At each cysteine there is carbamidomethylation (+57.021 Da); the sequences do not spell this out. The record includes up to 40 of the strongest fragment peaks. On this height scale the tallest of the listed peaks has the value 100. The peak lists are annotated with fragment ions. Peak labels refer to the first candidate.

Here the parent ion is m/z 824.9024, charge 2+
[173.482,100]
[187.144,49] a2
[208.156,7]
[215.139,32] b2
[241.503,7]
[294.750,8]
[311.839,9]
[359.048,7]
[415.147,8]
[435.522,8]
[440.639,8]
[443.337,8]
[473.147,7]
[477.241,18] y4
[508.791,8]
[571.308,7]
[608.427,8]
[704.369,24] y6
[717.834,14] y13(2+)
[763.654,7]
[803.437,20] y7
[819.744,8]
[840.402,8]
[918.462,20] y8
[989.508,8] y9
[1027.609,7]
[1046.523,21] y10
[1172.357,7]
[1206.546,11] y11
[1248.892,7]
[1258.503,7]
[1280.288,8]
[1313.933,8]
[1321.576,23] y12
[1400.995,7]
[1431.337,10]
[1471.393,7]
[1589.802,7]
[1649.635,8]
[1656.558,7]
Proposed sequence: TLLDCGADVNITNSR - high
Error: +1.0 ppm
Matched intensity: 43%
Backbone bonds with an ion: 9 of 14
Protein: Uncharacterized protein (CHLRE_05g248100v5, A0A2K3DS08)
Position in protein: 55-69
Precursor neutral mass: 1647.790 Da
Order taken from the database: T1-L2, N10-I11, T12-R15

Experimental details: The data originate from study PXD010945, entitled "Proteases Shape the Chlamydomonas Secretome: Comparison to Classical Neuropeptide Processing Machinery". In terms of species, the sample is from Chlamydomonas reinhardtii. The sample: material: soluble secretome of mating gametes; extract: SDS-PAGE gel slice, tryptic digest. The peptides result from digestion with trypsin. Instrument: Orbitrap Fusion (fragmentation by HCD).